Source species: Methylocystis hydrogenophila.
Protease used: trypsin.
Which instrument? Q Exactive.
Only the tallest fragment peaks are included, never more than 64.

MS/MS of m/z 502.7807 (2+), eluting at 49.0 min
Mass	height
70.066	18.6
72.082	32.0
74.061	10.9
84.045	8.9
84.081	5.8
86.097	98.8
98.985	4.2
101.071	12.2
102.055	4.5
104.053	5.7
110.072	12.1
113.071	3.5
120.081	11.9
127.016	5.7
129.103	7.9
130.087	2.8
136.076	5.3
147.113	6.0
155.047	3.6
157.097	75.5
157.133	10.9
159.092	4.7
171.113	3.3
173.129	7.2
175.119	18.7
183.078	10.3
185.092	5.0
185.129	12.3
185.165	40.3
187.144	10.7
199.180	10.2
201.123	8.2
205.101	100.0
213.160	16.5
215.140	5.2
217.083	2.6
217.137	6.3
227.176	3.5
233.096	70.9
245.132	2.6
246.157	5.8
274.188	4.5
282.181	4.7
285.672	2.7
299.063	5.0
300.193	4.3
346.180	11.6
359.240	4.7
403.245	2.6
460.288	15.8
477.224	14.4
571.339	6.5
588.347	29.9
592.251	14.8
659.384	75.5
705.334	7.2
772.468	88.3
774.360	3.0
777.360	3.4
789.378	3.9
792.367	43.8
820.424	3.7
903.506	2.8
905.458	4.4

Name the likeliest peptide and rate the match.
- TMLAQTLAR, probability 99%

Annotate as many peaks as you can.
a1 74.061, Imm-Q-NH3 84.045, Imm-L/I 86.097, Imm-Q 101.071, Imm-M 104.053, internal LA-CO 157.133, y1 175.119, internal LA 185.129, internal TL-CO 187.144, a2 205.101, internal TL 215.140, internal ML-CO 217.137, b2 233.096, internal ML 245.132, y2 246.157, y5-H2O^2 285.672, b3 346.180, y3 359.240, y4 460.288, y5 588.347, y6 659.384, y7 772.468, y8 903.506